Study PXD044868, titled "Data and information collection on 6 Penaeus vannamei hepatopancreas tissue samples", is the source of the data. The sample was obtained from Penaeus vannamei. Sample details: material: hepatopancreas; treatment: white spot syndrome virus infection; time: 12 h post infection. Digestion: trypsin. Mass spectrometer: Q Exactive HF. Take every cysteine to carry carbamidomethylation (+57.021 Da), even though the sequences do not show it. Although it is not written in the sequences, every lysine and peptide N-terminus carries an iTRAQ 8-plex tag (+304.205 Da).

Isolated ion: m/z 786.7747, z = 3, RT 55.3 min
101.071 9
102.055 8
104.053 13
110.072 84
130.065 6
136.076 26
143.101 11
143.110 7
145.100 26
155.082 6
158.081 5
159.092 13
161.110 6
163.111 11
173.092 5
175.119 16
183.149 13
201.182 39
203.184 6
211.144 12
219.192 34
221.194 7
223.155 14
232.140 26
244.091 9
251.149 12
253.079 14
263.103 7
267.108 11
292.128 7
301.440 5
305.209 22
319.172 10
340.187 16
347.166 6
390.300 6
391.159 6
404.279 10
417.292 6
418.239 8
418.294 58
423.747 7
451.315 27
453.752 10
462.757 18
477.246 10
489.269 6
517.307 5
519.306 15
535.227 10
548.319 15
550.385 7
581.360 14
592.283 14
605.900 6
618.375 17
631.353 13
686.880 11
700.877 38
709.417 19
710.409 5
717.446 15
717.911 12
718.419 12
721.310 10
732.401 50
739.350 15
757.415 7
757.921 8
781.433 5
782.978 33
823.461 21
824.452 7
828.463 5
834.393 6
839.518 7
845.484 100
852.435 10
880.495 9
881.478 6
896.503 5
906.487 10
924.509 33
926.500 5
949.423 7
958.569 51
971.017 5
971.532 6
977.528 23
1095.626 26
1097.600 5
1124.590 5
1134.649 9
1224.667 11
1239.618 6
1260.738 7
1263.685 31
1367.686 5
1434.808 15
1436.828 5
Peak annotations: y1 175.119 | y2 232.140 | y3 319.172 | y4 418.239 | y5 517.307 | y6 631.353 | y7 732.401 | y8 845.484 | y9 958.569 | y10 1095.626 | y10²⁺ 548.319 | y11 1224.667 | y13 1434.808 | y13²⁺ 717.911 | y17²⁺ 971.017 | b1 418.294 | b2 581.360 | b3 709.417 | b4 823.461 | b5 924.509 | b7 1134.649 | b8 1263.685 | b9²⁺ 700.877 | b10²⁺ 757.415 | y8-NH3 828.463 | a1 390.300 | internal-PL-CO 183.149 | internal-PL 211.144 | internal-HI-CO 223.155 | internal-HI 251.149 | internal-EH 267.108 | internal-YQ 292.128 | internal-PLE 340.187 | internal-PLEH 477.246 | Imm-Q 101.071 | Imm-E 102.055 | Imm-H 110.072 | Imm-Y 136.076 | y13²⁺ M+1 718.419 | b10²⁺ M+1 757.921
Match: IYQNTPLEHIITNVVSGR
Estimated probability: 99%
Elemental formula: C98[13C]7H172N29[15N]O31
Precursor error: +0.5 ppm
Matched intensity: 57%
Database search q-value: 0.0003
Protein match: Galactose mutarotase (C7M84_021378, A0A3R7MG35)
Residues: 32-49
Order not fixed by the main ion series: P6-L7